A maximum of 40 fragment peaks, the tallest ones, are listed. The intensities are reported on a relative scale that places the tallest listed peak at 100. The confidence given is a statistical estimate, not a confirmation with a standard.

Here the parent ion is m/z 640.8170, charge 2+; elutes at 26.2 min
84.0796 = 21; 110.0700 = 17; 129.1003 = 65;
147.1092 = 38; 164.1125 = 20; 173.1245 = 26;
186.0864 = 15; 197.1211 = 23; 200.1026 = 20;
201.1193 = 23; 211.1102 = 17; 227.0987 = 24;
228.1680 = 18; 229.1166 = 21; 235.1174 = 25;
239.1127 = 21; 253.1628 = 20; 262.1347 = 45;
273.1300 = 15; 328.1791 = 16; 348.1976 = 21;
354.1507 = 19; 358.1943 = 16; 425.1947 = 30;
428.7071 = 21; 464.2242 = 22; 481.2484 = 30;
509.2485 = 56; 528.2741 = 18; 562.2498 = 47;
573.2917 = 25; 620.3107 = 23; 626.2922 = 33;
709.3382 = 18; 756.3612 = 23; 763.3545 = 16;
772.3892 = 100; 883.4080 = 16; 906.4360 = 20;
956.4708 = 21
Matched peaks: 84.0796 (immonium K-NH3), 110.0700 (immonium H), 129.1003 (a2), 262.1347 (y2), 425.1947 (y3), 481.2484 (a5), 509.2485 (b5), 626.2922 (int(PLHYD)), 772.3892 (y6)
Possible identities:
1) VGNTHPLHYDK	90%
Modifications: none | Formula: C57H85N17O17 | Calculated mass: 1279.6309 Da | Cleavages seen: 3 of 10 | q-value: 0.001 | Neutral mass: 1279.619 Da

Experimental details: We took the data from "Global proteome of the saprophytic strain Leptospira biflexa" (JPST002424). The study catalogues the global proteome of the saprophytic spirochete Leptospira biflexa serovar Patoc strain Patoc 1 (Paris). It compares the proteome with that of pathogenic Leptospira interrogans by orthology analysis. The runs are gel sections of SDS-PAGE lanes of L. biflexa protein samples. Recorded for this sample: organism: Leptospira biflexa; strain: serovar Patoc strain Patoc 1 (Paris); fraction: gel section 5. Cleavage enzyme: trypsin. The instrument in this experiment was Q Exactive.